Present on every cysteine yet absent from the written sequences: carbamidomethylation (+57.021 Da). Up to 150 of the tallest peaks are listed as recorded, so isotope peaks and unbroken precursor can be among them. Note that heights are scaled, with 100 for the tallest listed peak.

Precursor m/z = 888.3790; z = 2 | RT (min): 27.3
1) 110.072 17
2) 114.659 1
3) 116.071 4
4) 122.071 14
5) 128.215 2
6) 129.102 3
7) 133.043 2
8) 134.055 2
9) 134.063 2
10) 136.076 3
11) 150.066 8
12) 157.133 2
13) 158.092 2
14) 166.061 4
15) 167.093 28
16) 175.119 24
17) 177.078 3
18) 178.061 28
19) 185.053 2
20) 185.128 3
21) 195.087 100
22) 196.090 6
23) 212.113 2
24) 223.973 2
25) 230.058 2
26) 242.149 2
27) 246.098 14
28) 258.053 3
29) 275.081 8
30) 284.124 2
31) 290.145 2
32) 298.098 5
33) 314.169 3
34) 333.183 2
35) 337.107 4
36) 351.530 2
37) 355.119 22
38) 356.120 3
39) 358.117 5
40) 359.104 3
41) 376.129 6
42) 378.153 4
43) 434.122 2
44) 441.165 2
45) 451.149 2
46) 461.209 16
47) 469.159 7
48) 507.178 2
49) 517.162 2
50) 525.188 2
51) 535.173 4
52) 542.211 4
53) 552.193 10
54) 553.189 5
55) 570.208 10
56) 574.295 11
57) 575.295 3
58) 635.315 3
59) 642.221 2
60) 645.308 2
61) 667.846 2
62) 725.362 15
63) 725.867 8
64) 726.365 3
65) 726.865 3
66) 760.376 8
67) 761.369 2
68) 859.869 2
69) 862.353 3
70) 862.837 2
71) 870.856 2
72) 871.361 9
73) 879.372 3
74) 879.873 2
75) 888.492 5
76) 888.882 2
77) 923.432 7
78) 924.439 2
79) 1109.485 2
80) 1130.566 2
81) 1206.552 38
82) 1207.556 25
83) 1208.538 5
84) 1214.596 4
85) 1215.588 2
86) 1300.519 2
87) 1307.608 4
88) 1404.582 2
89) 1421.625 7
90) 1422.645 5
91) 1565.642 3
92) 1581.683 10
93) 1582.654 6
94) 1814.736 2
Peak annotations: Imm-H = 110.072, Imm-C(cam) = 133.043, Imm-Y = 136.076, y1-NH3 = 158.092, a2 = 167.093, y1 = 175.119, b2-H2O = 177.078, b2 = 195.087, b2 13C = 196.090, internal-CN = 275.081, internal-PGE = 284.124, y2 = 290.145, internal-HC = 298.098, b3-H2O = 337.107, b3 = 355.119, b3 13C = 356.120, internal-CNT-H2O = 358.117, internal-CNT = 376.129, a4 = 441.165, b4-H2O = 451.149, y4 = 461.209, b4 = 469.159, a5 = 542.211, b5-H2O = 552.193, b5-NH3 = 553.189, b5 = 570.208, y5 = 574.295, y5 13C = 575.295, y11-H2O^2+ = 645.308, y6 = 760.376, y14^2+ = 859.869, prec-H2O^2+ = 879.372, prec-H2O^2+ 13C = 879.873, y7 = 923.432, y7 13C = 924.439, y9 = 1109.485, y10 = 1206.552, y10 13C = 1207.556, y11 = 1307.608, y12 = 1421.625, y13 = 1581.683
Sequence: GHCNTPGEYWLGNDR 99%
Formula: C75H106N24O25S
Precursor error: -2.7 ppm
Explained intensity: 66%
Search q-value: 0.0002
Neutral mass: 1774.743 Da
Residues whose order the peaks leave open: G7-E8, G12-N13

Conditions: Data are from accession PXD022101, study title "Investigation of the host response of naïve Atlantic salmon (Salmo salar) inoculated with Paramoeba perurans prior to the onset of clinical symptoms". Sample source (organism): Salmo salar. Sample conditions: material: blood serum. Enzyme used for proteolysis: trypsin. MS2 spectra: HCD, acquired on Q Exactive.